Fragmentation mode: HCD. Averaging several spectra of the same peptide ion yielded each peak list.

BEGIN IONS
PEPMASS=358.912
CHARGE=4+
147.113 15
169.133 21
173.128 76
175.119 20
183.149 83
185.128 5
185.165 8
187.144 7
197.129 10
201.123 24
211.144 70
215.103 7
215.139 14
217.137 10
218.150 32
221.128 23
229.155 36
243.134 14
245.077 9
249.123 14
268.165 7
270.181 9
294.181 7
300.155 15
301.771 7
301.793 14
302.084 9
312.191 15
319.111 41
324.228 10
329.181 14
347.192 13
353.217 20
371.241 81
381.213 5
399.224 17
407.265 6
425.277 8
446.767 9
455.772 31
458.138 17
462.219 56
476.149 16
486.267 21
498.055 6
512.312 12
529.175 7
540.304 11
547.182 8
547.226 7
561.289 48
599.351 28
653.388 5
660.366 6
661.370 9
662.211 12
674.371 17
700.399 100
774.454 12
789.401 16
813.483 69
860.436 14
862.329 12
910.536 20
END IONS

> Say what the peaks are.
[(147.11, "y1"), (173.13, "a2"), (201.12, "b2"), (218.15, "y2"), (300.16, "ADL internal"), (329.18, "y3-H2O"), (347.19, "y3"), (399.22, "ADLV internal"), (462.22, "y4"), (561.29, "y5"), (674.37, "y6"), (789.40, "y7"), (860.44, "y8")]

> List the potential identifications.
SLY[+79.9663]EADLVDEAK [90%]; or S[+79.9663]LYEADLVDEAK [10%]

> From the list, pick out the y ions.
y1, y2, y3, y4, y5, y6, y7 and y8.